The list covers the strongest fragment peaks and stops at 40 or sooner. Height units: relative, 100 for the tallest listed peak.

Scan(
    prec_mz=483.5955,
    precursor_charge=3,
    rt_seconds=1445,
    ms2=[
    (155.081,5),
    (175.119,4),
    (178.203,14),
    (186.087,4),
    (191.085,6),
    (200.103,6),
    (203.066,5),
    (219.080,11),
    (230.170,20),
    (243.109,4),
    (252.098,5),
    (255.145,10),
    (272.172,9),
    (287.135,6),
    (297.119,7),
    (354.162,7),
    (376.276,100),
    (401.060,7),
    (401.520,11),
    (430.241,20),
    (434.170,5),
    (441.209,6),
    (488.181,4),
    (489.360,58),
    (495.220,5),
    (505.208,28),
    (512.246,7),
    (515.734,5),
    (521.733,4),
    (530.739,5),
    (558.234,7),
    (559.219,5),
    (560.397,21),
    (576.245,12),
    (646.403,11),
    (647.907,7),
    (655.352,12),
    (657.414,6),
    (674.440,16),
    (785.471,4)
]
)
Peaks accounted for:
  376.276 y1
  489.360 y2
  560.397 y3
  674.440 y4
  219.080 b2
  434.170 b4
  505.208 b5
  576.245 b6
  657.414 y4-NH3
  785.471 y5-NH3
  155.081 b2-CH4SO
  441.209 b5-CH4SO
  488.181 b5-NH3
  512.246 b6-CH4SO
  558.234 b6-H2O
  559.219 b6-NH3
  191.085 a2
  186.087 internal NA
  200.103 internal AQ
  243.109 internal QN
  287.135 internal ATN
  230.170 cleaved tag
Proposed sequence: M[Oxidation]ATNAAAQNAIK[TMT6plex] (0.99)
Monoisotopic mass: 1447.7656 Da
Backbone bonds with an ion: 8 of 11
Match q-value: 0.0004
Order not shown by the fragments: M1-A2, T3-N4, A7-Q8

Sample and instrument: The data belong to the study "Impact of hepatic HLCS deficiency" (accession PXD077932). Species: Mus musculus. Peptides were generated by digestion with trypsin. MS/MS on Orbitrap Fusion Lumos, fragmentation by HCD.